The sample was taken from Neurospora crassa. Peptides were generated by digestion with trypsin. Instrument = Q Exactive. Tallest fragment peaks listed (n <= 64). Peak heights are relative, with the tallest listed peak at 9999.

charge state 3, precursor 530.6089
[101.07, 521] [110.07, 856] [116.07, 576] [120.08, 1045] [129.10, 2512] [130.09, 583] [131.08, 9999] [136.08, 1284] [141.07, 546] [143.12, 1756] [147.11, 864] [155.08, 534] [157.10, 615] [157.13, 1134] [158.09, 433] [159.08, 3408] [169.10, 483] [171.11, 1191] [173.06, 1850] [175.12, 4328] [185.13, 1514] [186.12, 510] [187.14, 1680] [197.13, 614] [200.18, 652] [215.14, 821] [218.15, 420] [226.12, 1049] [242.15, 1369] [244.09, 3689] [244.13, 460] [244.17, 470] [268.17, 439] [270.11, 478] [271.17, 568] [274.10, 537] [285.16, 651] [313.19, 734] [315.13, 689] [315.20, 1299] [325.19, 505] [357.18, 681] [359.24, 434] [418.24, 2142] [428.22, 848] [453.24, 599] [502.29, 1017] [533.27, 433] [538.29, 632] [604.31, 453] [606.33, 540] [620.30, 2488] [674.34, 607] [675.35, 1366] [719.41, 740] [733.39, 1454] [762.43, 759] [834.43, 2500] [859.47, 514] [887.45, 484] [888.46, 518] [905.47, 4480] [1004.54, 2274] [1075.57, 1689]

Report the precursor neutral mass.
1588.805 Da, i.e. (m/z − 1.00728) × 3.

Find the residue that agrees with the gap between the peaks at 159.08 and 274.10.
The spacing comes out at 115.02. That corresponds to aspartate (D), residue mass 115.03.

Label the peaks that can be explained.
131.08  a2
905.47  y8
175.12  y1
244.09  internal ADG
159.08  b2
834.43  y7
620.30  y5
1004.54  y9
418.24  y3
173.06  internal DG
143.12  internal AV-CO
1075.57  y10
187.14  internal TI-CO
185.13  internal AL
733.39  y6
242.15  internal GAL
171.11  internal AV
157.13  internal AL-CO
215.14  internal TI
313.19  internal GALA
315.13  internal ADGA
357.18  internal DGAL
538.29  y10++
197.13  internal TI-H2O
453.24  y8++
141.07  b2-H2O
274.10  b3
244.13  internal DK
533.27  y4
158.09  y1-NH3

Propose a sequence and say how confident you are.
SADGALAVATISDKDR, probability 99%